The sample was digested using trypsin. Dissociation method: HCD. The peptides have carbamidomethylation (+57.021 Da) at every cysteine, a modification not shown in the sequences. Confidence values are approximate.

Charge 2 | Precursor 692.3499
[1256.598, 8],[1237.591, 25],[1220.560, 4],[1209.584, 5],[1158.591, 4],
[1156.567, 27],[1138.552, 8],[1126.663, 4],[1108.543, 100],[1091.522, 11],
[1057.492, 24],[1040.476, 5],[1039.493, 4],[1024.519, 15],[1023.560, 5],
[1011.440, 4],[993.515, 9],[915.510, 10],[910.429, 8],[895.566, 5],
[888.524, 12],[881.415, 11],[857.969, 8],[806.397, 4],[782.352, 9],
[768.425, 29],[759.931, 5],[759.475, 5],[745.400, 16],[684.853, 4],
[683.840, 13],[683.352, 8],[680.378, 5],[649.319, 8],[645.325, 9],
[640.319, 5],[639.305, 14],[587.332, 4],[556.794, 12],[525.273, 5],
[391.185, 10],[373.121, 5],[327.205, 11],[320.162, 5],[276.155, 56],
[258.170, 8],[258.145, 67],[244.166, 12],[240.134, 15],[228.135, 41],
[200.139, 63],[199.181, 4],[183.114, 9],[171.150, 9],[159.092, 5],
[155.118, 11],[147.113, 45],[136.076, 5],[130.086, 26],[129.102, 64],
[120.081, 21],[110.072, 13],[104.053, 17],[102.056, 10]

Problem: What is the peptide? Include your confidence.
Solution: NLVFRDFTDEK, very strong

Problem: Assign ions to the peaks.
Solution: {"102.056": "immonium E", "120.081": "immonium F", "129.102": "y1-H2O", "130.086": "y1-NH3", "147.113": "y1", "200.139": "a2", "228.135": "b2", "258.145": "y2-H2O", "276.155": "y2", "327.205": "b3", "391.185": "y3", "639.305": "y5", "683.352": "p-H2O²⁺", "683.840": "p-NH3²⁺", "745.400": "b6", "910.429": "y7", "993.515": "b8", "1039.493": "y8-H2O", "1040.476": "y8-NH3", "1057.492": "y8", "1091.522": "b9-NH3", "1108.543": "b9", "1138.552": "y9-H2O", "1156.567": "y9", "1220.560": "b10-NH3", "1237.591": "b10"}

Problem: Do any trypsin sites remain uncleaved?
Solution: 1, namely after R5.